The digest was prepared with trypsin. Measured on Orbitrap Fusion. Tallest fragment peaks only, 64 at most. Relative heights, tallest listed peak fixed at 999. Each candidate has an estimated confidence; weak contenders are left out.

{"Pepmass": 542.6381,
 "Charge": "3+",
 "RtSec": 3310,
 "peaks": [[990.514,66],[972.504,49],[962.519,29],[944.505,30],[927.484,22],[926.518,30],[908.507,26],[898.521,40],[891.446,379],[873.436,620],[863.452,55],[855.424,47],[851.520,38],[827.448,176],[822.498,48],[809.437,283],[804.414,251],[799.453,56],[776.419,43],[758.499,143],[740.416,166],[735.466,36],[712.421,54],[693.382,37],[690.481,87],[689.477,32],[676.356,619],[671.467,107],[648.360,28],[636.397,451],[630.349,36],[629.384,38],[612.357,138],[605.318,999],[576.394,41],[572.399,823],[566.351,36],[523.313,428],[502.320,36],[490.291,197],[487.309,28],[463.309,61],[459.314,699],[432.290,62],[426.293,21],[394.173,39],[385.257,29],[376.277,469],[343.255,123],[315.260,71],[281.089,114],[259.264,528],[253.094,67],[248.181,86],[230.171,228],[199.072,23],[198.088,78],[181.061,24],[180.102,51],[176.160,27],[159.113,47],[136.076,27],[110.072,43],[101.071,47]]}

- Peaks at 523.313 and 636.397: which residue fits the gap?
  That is a gap of 113.084, so it matches leucine or isoleucine (L/I) (residue mass 113.084).

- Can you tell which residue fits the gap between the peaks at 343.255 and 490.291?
  Difference 147.036, in line with methionine (M) with oxidation (residue mass 147.035).

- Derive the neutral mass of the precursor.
  1624.892 Da; that is (m/z − 1.00728) times 3.

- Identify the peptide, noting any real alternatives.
  (tmt)-IM(ox)DAQSVLM(ox)K(tmt) 99%

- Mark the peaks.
  immonium Q at 101.071 | whole tag at 230.171 | a1+ at 315.260 | b1+ at 343.255 | y1+ at 376.277 | b2-CH4SO+ at 426.293 | y2-CH4SO+ at 459.314 | b2+ at 490.291 | y2+ at 523.313 | y3-CH4SO+ at 572.399 | b3+ at 605.318 | b4-CH4SO+ at 612.357 | y3+ at 636.397 | a4+ at 648.360 | y4-CH4SO+ at 671.467 | b4+ at 676.356 | y4+ at 735.466 | b5-CH4SO+ at 740.416 | y5-CH4SO+ at 758.499 | a5+ at 776.419 | b5+ at 804.414 | y5+ at 822.498 | b6-CH4SO+ at 827.448 | a6+ at 863.452 | b6-H2O+ at 873.436 | b6+ at 891.446 | b7-CH4SO+ at 926.518 | a7+ at 962.519 | b7-H2O+ at 972.504 | b7+ at 990.514